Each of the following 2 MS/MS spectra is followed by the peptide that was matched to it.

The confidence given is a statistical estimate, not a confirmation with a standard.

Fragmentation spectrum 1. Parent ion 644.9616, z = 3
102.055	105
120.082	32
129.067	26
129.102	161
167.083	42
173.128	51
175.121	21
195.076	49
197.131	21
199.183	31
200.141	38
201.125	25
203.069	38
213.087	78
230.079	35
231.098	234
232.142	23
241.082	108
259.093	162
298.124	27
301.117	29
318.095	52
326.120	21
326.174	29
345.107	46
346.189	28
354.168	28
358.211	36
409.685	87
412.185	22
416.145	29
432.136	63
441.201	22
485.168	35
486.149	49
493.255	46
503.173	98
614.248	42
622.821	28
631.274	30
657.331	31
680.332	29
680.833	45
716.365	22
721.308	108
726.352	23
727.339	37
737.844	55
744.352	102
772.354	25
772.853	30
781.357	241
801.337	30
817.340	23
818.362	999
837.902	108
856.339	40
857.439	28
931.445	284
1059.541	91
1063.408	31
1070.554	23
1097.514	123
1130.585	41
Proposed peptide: EEISDDNAKLPC[+125.0477]FNGR (probable)
Peak identities:
ion	m/z
a1	102.055
Imm-F	120.082
int. IS-CO	173.128
y1	175.121
int. AK	200.141
int. IS	201.125
int. SD	203.069
int. DN	230.079
a2	231.098
y2	232.142
b2-H2O	241.082
b2	259.093
int. PC[+125.0477]-CO	298.124
int. DNA	301.117
int. SDD	318.095
int. PC[+125.0477]	326.120
int. DDN	345.107
y3	346.189
b3-H2O	354.168
y6^2	409.685
int. DDNA	416.145
int. SDDN	432.136
b4-H2O	441.201
y4	493.255
y10^2	622.821
y11^2	680.332
y11^2 13C	680.833
y5	721.308
y12^2	737.844
y13-H2O^2	772.354
y13-NH3^2	772.853
y13^2	781.357
y6-NH3	801.337
y6	818.362
y14^2	837.902
b8-H2O	856.339
y7	931.445
y8	1059.541
b10-H2O	1097.514
y9	1130.585

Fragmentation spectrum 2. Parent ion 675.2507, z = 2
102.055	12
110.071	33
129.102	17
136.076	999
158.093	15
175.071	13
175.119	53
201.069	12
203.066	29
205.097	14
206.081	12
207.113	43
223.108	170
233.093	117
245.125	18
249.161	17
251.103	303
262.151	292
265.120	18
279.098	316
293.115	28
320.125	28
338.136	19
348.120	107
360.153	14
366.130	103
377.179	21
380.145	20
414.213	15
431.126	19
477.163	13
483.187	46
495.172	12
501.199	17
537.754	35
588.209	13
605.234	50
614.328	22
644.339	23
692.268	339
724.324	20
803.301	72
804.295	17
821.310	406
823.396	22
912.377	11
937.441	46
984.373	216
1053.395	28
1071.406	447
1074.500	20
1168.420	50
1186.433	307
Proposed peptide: YDSYESC[+125.0477]DSR (probable)
Peak identities:
ion	m/z
Imm-E	102.055
Imm-Y	136.076
y1-NH3	158.093
int. DS-CO	175.071
y1	175.119
int. DS	203.066
y2-NH3	245.125
a2	251.103
y2	262.151
int. YE-CO	265.120
b2	279.098
int. YE	293.115
a3	338.136
b3-H2O	348.120
y3-NH3	360.153
b3	366.130
y3	377.179
int. SYE	380.145
int. SC[+125.0477]D	431.126
int. DSYE	495.172
y4-NH3	588.209
y4	605.234
y5	692.268
y6-H2O	803.301
y6	821.310
y7	984.373
y8-H2O	1053.395
y8	1071.406
y9-H2O	1168.420
y9	1186.433

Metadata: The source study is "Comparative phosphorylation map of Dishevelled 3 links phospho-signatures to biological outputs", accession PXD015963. Sample: Homo sapiens. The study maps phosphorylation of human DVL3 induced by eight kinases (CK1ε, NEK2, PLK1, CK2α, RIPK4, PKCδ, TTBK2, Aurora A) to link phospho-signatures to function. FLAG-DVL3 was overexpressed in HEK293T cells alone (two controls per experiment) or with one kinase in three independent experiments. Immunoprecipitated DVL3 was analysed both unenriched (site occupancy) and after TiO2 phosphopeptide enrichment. The proteins underwent trypsin digestion. MS instrument: LTQ Orbitrap Elite | fragmentation: HCD.